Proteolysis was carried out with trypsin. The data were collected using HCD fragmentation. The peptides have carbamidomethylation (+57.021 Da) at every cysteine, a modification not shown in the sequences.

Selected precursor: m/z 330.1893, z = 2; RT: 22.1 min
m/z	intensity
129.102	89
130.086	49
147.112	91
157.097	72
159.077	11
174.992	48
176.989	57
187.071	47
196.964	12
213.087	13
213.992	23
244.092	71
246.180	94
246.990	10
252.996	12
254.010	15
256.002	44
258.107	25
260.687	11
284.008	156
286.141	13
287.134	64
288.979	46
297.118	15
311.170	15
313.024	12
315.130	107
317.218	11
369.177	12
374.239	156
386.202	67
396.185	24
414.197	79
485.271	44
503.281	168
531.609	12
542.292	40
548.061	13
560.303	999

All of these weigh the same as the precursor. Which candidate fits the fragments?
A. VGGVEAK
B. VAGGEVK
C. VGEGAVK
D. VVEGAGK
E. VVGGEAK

Candidate C, VGEGAVK.

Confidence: 0.99
Ion assignments:
a_2	129.102
y_1-NH3	130.086
y_1	147.112
b_2	157.097
int GE-CO	159.077
int GE	187.071
int GEG	244.092
y_2	246.180
int EGA	258.107
b_3	286.141
int GEGA	315.130
y_3	317.218
y_4	374.239
a_5	386.202
b_5-H2O	396.185
b_5	414.197
y_5-H2O	485.271
y_5	503.281
y_6-H2O	542.292
y_6	560.303